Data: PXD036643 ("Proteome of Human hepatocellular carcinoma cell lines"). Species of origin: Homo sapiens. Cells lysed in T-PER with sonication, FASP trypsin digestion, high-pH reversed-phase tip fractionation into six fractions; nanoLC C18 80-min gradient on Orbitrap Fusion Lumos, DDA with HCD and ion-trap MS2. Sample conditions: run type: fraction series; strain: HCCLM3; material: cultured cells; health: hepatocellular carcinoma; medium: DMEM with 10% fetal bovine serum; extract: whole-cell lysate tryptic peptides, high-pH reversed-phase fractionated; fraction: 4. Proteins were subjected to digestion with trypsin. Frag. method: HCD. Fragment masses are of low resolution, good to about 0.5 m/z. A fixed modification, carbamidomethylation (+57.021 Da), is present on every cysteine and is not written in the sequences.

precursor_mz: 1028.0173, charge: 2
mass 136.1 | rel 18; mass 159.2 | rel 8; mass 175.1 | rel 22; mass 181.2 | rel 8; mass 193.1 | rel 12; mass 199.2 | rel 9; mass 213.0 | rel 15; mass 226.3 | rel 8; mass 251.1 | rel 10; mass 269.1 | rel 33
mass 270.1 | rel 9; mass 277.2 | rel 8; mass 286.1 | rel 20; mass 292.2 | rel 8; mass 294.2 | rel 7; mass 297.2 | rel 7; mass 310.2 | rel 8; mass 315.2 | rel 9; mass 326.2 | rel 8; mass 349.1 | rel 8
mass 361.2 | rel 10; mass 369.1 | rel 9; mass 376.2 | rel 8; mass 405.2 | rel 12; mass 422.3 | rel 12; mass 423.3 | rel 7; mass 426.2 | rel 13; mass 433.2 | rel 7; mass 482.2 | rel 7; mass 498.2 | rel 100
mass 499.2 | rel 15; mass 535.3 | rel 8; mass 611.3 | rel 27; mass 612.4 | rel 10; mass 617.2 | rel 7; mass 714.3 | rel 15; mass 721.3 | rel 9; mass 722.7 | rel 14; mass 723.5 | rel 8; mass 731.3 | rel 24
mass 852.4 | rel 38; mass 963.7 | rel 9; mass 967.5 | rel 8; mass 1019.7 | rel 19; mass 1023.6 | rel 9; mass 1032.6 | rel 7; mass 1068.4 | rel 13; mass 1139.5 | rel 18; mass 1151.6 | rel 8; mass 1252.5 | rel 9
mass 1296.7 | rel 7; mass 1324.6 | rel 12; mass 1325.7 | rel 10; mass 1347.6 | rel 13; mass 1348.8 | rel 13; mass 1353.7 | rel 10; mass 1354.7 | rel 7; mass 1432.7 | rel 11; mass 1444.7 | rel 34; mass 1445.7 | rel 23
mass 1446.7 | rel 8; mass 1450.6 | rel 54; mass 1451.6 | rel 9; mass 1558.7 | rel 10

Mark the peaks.
mz,ion
175.1,y1 +R
422.3,y3 +CS
535.3,y4 +L
731.3,y6 +PV
1151.6,y9 +QYE
1347.6,y11 +PV
1444.7,y12 +P
963.7,y16^2
286.1,b2 +ER
498.2,b4 +PD
611.3,b5 +L
1032.6,b9
1324.6,b11 +YE
405.2,y3-NH3
714.3,y6-NH3
269.1,b2-NH3
1296.7,a11
136.1,immonium Y
499.2,b4 isotope
612.4,b5 isotope
1325.7,b11 isotope
1348.8,y11 isotope
1445.7,y12 isotope

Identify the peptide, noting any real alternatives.
ERPDLPPVQYEPVLCSR - secure

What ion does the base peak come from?
mz=498.2; ion=b4; description=the first 4 residues (ERPD), charge 1+

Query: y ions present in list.
y1, y3, y4, y6, y9, y11, y12 and y16.